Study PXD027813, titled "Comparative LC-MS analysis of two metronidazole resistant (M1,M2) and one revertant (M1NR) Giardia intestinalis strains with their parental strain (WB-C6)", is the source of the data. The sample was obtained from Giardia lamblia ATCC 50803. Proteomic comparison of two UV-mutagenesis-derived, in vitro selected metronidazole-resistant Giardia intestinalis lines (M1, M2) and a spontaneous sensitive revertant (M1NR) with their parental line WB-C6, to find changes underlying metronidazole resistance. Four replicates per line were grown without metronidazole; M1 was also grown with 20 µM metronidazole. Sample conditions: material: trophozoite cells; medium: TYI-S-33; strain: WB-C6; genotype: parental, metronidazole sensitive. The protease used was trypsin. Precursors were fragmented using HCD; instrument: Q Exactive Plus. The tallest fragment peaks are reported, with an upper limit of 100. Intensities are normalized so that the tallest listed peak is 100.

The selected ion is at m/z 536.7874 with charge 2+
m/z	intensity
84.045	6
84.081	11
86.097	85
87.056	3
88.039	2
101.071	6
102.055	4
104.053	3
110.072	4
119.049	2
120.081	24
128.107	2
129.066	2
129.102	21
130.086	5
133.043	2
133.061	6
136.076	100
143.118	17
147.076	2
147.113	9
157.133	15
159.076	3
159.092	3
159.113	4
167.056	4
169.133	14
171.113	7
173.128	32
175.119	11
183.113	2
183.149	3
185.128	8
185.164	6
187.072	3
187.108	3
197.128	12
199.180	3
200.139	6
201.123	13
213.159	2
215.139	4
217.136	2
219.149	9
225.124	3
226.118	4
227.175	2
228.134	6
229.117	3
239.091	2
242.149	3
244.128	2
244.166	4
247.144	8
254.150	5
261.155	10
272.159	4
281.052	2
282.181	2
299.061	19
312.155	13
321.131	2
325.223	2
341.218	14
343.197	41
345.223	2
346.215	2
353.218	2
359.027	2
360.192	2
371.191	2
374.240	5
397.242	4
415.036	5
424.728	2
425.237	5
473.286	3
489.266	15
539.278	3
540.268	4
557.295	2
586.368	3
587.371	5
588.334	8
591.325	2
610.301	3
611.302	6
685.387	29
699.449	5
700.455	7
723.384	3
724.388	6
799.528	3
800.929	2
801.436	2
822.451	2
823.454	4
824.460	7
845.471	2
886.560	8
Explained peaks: a1 = 84.045, imm K-NH3 = 84.081, imm L/I = 86.097, imm N = 87.056, imm D = 88.039, imm Q = 101.071, y1-H2O = 129.102, y1-NH3 = 130.086, imm Y = 136.076, y1 = 147.113, a2 = 197.128, internal IN-CO = 200.139, internal DI-CO = 201.123, b2 = 225.124, internal IN = 228.134, internal DI = 229.117, y2-NH3 = 244.128, y2 = 261.155, internal PVD = 312.155, y6 2+ = 343.197, a3 = 360.192, y3 = 374.240, y7 2+ = 424.728, internal PVDI = 425.237, y4 = 489.266, y5 = 588.334, y6 = 685.387
Match: (pyro)-QLYPVDINK
How sure: almost certain
Modified residues: cyclisation to pyroglutamate on the N-terminus | Formula: C50H77N11O15 | Calculated monoisotopic mass: 1071.5601 Da | Mass error: +0.2 ppm | Share of listed intensity explained: 53% | Backbone bonds with an ion: 7 of 8 | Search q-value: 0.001 | Observed mass: 1071.560 Da | Residues whose order the peaks leave open: Q1-L2